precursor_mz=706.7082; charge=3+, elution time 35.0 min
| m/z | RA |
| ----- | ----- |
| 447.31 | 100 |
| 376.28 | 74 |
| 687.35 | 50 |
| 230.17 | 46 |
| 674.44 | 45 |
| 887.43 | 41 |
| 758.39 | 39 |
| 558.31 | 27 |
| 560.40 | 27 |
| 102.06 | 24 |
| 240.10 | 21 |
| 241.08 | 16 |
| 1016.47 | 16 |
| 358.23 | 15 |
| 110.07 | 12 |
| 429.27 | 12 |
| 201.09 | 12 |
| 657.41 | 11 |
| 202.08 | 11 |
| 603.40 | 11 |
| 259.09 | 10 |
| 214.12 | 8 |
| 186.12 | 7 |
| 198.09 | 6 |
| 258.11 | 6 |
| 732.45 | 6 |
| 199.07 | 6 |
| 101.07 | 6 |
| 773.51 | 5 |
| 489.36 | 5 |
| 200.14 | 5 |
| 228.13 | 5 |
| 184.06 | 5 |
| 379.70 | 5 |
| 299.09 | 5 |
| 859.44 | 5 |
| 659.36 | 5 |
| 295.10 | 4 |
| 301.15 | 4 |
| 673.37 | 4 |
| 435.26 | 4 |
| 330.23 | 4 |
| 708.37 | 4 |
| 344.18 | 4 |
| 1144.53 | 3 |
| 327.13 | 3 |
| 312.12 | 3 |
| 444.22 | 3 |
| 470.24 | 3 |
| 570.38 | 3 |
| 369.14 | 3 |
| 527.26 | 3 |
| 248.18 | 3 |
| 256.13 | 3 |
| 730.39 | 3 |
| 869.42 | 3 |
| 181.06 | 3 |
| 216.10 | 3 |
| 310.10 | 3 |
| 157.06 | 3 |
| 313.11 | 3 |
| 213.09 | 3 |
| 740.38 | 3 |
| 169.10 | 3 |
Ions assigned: 376.28: y1; 447.31: y2; 560.40: y3; 674.44: y4; 773.51: y5; 358.23: b1; 429.27: b2; 558.31: b3; 687.35: b4; 758.39: b5; 887.43: b6; 1016.47: b7; 1144.53: b8; 657.41: y4-NH3; 740.38: b5-H2O; 869.42: b6-H2O; 330.23: a1; 659.36: a4; 730.39: a5; 859.44: a6; 186.12: int. NV-CO; 198.09: int. QS-H2O; 200.14: int. NL-CO; 201.09: int. AE; 202.08: int. SN; 214.12: int. NV; 216.10: int. QS; 228.13: int. NL; 240.10: int. EQ-H2O; 241.08: int. EE-H2O; 258.11: int. EQ; 259.09: int. EE; 301.15: int. SNV; 101.07: imm Q; 102.06: imm E; 230.17: cleaved tag
Leading candidate: [+229.1629]-QAEEAEEQSNVNLAK[+229.1629]
Confidence in the match: 99%
Mods: a TMT 6/10/11-plex tag on the N-terminus and a TMT 6/10/11-plex tag on K15 | Monoisotopic mass: 2117.1006 Da | Precursor mass error: +1.0 ppm | Share of listed intensity explained: 85% | Bond coverage: 13 of 14

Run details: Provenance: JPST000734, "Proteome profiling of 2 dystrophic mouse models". Derived from Mus musculus. Proteolysis was carried out with trypsin. Run on Q Exactive, fragmented with HCD.